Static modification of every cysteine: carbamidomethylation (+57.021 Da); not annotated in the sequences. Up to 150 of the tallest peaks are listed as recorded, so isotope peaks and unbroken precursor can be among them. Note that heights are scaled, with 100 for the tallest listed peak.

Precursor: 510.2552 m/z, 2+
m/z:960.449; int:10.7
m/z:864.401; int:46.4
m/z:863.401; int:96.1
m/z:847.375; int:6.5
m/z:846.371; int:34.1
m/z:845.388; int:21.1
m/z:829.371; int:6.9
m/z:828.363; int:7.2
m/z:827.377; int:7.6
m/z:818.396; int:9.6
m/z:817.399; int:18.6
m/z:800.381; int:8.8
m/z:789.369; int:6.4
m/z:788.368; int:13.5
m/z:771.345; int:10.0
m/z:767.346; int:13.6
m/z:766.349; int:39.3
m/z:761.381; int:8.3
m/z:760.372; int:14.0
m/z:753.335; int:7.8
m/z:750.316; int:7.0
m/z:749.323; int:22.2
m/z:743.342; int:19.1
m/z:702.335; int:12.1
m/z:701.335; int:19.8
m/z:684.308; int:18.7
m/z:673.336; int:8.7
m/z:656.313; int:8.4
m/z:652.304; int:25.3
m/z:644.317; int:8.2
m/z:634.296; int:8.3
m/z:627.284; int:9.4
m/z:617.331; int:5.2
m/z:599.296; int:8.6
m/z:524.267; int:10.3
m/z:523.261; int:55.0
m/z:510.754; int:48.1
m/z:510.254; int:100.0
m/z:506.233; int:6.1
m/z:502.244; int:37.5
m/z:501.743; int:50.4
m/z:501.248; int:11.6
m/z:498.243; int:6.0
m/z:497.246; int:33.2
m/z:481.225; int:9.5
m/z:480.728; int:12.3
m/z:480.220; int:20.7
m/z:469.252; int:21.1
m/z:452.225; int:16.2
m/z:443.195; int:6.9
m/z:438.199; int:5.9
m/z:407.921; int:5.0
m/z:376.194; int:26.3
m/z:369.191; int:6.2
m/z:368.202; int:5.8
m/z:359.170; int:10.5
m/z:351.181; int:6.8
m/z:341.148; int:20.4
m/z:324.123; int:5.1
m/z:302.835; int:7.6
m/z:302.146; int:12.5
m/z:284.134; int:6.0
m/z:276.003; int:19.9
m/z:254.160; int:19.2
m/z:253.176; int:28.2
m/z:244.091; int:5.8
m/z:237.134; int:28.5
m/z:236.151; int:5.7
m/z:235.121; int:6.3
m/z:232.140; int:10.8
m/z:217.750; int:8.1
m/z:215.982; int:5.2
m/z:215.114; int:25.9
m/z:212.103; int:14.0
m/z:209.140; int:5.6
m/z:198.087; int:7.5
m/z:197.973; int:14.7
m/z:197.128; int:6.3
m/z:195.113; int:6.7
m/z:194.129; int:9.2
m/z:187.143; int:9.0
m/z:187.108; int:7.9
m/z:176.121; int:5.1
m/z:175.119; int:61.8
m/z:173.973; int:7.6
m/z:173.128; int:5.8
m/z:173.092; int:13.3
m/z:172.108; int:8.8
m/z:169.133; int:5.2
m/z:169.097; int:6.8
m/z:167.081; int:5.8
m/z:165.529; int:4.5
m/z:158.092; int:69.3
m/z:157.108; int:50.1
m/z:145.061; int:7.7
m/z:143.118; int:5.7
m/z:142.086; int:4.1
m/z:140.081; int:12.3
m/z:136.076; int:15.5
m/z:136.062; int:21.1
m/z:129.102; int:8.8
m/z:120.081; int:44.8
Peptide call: RPNEFGSGR 0.99
Modified residues: none | Elemental formula: C42H66N16O14 | Theoretical neutral mass: 1018.4944 Da | Intensity explained: 75% | Bonds covered: 8 of 8 | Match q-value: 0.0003 | Species: Planoprotostelium fungivorum | Precursor neutral mass: 1018.496 Da
Peak identities: 510.254 precursor 2+; 863.401 y8; 158.092 y1-NH3; 175.119 y1; 523.261 y5; 501.743 precursor-NH3 2+; 157.108 y1-H2O; 510.754 precursor 2+ iso1; 864.401 y8 iso1; 120.081 imm F; 766.349 y7; 502.244 precursor-NH3 2+ iso1; 846.371 y8-NH3; 497.246 b4; 237.134 b2-NH3; 376.194 y4; 215.114 y2-NH3; 652.304 y6; 749.323 y7-NH3; 845.388 b8; 469.252 a4; 480.220 b4-NH3; 701.335 b6; 254.160 b2; 684.308 b6-NH3; 817.399 a8; 212.103 int PN; 760.372 a7; 767.346 y7 iso1; 788.368 b7; 302.146 y3-NH3; 702.335 b6 iso1; 501.248 precursor-H2O 2+; 232.140 y2; 359.170 y4-NH3; 524.267 y5 iso1; 771.345 b7-NH3; 818.396 a8 iso1; 481.225 b4-NH3 iso1; 627.284 b5-NH3; 673.336 a6; 634.296 y6-H2O; 761.381 a7 iso1; 644.317 b5; 145.061 int GS; 827.377 b8-H2O; 828.363 b8-NH3; 829.371 b8-NH3 iso1; 351.181 b3-NH3; 847.375 y8-NH3 iso1; 789.369 b7 iso1; 506.233 y5-NH3; 368.202 b3; 244.091 int NE; 236.151 b2-H2O; 176.121 y1 iso1

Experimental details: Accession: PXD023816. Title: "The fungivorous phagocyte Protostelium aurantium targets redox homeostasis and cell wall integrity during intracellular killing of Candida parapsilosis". Organisms in this study: Lodderomyces parapsilosis and Planoprotostelium fungivorum. Protease: trypsin. Instrument | Q Exactive HF.